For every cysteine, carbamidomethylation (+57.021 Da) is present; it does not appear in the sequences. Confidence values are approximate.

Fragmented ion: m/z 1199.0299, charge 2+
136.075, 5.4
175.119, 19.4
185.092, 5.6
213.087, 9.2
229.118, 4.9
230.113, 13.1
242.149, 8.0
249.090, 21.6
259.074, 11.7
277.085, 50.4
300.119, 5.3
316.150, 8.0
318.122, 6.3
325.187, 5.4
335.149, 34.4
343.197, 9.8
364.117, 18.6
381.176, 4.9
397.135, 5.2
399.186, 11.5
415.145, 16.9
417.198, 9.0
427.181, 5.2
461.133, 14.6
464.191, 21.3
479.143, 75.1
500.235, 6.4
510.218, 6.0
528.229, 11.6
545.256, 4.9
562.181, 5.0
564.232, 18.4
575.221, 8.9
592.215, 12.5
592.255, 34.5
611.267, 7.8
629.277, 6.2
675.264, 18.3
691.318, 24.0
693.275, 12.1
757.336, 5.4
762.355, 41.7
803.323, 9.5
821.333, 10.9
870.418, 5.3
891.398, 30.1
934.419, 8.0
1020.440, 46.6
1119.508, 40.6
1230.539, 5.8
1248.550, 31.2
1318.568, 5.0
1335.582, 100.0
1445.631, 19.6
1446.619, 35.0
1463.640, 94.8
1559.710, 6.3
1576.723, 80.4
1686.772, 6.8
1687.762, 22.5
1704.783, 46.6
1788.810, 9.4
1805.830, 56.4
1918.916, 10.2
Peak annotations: 175.119 y1; 213.087 b2-CH4SO; 229.118 internal DL; 230.113 internal TQ; 242.149 internal QL; 249.090 a2; 259.074 b2-H2O; 277.085 b2; 300.119 b3-CH4SO; 316.150 internal SDL; 318.122 y2-NH3; 325.187 internal LTQ-H2O; 335.149 y2; 343.197 internal LTQ; 364.117 b3; 415.145 b4-CH4SO; 417.198 internal SDLT; 461.133 b4-H2O; 464.191 y3; 479.143 b4; 528.229 b5-CH4SO; 575.221 y4-NH3; 592.255 y4; 629.277 b6-CH4SO; 675.264 b6-H2O; 691.318 y5; 693.275 b6; 757.336 b7-CH4SO; 762.355 y6; 803.323 b7-H2O; 821.333 b7; 870.418 b8-CH4SO; 891.398 y7; 934.419 b8; 1020.440 y8; 1119.508 y9; 1230.539 y10-H2O; 1248.550 y10; 1335.582 y11; 1445.631 y12-H2O; 1446.619 y12-NH3; 1463.640 y12; 1559.710 y13-NH3; 1576.723 y13; 1686.772 y14-H2O; 1687.762 y14-NH3; 1704.783 y14; 1918.916 y16
Candidate peptides: {"M(+15.99)ESDLTQLQSEVEEAVQECR": "99%"}
Modifications: oxidation on M1 | Formula: C95H157N27O41S2 | Calculated monoisotopic mass: 2396.0472 Da | Explained intensity: 87% | From protein: Myosin-6 (MYH6, P13533) | Location: 1732-1751 | Taxon: Homo sapiens | Precursor neutral mass: 2396.045 Da | Order taken from the database: M1-E2, L5-T6

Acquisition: The sample originates from Homo sapiens. Recorded for this sample: clinical group: histologically normal; time: fetal; material: heart; extract: SDS-PAGE gel protein fractionation; method: gel fractionation, LTQ Orbitrap Velos; fraction: 06. The proteins had been digested by trypsin. Fragmentation | HCD.